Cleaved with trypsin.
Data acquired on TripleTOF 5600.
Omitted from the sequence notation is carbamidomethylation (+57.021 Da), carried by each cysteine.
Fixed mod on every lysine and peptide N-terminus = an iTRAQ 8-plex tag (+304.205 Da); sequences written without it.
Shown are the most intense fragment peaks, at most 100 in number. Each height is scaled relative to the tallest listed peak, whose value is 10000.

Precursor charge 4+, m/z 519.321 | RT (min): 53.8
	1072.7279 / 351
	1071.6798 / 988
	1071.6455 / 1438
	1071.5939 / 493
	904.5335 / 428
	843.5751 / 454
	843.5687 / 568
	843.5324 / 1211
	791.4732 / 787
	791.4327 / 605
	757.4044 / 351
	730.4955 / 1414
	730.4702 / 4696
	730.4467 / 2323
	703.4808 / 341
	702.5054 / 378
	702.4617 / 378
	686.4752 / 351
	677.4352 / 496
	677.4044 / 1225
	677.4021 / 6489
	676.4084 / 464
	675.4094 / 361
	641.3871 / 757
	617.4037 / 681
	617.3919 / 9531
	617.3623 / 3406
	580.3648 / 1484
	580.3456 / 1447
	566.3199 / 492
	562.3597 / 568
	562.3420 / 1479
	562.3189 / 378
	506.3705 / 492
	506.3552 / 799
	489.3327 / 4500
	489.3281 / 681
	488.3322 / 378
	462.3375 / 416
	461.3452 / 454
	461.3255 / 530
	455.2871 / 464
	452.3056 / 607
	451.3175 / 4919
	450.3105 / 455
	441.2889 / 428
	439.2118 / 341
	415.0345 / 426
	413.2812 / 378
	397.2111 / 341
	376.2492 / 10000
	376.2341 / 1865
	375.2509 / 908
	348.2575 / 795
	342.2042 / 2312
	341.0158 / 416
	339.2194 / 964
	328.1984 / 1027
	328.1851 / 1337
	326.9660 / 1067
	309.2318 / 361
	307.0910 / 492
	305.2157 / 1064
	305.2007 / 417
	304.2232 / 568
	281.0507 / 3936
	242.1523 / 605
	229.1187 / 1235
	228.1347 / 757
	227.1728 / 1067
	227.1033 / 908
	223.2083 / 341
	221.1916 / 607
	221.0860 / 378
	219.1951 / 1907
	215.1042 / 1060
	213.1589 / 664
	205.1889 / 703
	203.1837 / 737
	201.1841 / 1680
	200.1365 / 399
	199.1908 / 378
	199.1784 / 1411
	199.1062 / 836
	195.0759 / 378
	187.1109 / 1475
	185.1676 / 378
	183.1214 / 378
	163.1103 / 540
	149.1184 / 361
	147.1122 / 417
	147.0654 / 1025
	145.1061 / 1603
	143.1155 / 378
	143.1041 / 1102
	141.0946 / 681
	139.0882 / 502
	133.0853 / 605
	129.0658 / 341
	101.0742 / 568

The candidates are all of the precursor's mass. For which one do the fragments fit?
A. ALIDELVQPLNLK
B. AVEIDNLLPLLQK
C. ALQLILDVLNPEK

C. Ion matches (b and y): 3 for A, 2 for B and 10 for C.

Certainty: 99%
Assignments: 451.3175 [y1 +K], 580.3648 [y2 +E], 677.4044 [y3 +P], 904.5335 [y5 +LN], 376.2492 [b1 +A], 489.3327 [b2 +L], 617.3919 [b3 +Q], 730.4702 [b4 +L], 843.5687 [b5 +I], 1071.6798 [b7 +LD], 562.3420 [y2-H2O], 348.2575 [a1], 461.3452 [a2], 328.1851 [int(LDV)], 342.2042 [int(ILD)], 455.2871 [int(LILD)]